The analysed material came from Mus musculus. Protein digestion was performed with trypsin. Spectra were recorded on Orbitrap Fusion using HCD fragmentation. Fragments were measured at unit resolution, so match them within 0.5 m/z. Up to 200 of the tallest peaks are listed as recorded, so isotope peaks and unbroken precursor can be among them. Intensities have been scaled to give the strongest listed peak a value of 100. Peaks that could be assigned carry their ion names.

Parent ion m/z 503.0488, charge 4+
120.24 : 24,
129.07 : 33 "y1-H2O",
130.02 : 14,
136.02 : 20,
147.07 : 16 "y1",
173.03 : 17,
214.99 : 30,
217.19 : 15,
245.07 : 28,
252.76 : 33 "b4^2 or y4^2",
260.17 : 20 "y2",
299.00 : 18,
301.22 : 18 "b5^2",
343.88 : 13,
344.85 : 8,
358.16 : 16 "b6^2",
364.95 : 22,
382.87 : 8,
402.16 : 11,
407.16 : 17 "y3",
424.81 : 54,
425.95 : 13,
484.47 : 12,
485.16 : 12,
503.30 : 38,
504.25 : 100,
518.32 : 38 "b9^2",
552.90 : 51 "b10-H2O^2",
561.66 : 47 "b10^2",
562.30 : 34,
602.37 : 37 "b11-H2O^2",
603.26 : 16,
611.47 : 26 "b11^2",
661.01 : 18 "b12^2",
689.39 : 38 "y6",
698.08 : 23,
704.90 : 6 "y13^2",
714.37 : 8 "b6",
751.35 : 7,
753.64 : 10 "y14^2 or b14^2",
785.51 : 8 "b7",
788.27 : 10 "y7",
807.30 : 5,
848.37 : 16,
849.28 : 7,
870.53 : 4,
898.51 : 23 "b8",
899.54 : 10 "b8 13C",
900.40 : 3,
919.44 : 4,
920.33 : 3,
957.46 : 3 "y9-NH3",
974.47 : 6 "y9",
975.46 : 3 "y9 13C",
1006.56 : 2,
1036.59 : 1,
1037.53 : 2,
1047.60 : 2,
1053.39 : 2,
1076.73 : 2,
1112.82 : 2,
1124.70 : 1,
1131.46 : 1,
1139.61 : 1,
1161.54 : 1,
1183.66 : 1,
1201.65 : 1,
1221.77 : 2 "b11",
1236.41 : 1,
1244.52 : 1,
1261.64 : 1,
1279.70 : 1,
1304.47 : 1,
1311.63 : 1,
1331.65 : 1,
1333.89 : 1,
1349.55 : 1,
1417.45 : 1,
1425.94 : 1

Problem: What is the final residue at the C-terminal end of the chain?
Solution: Lysine, i.e. K.

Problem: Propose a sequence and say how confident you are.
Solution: FTRVPLALHSVVGQPFLK
How sure: near certain, 99%
Other contenders: none found

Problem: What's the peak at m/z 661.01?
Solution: m/z 661.01, ion b12^2, the first 12 residues (FTRVPLALHSVV), charge 2+.